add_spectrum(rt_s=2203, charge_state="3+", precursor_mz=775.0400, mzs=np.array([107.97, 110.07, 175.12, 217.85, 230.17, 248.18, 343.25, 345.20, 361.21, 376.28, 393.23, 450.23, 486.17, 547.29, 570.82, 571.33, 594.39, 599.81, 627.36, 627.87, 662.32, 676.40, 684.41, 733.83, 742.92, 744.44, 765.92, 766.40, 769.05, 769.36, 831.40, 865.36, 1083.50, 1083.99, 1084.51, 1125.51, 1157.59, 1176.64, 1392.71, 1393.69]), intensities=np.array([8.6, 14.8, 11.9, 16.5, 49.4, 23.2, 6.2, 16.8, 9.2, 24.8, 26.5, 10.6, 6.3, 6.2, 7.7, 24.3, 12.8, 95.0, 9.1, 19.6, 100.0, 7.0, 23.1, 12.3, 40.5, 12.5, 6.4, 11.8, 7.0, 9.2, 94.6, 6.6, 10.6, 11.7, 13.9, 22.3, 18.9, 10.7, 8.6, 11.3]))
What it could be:
1) (tmt)-MWDPHNDPNAQGDAFK(tmt) with a sodium ion in place of a proton (+21.982 Da) (unlocalised) (prob. 40%)
Measured neutral mass: 2322.098 Da
Identified fragments: 662.32: b3 | 599.81: y9++ | 831.40: y13++ | 230.17: intact tag | 376.28: y1 | 1125.51: b7 | 110.07: Imm-H | 594.39: y3 | 361.21: b1 | 769.36: p-NH3+++ | 865.36: b13++ | 547.29: b2

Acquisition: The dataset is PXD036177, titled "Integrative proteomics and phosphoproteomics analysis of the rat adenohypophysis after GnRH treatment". Organism: Rattus norvegicus. Conditions of this sample: material: adenohypophysis; multiplexed conditions: negative control and GnRH (gonadorelin) treated. The protease here was trypsin. MS2 spectra: HCD, acquired on Q Exactive HF.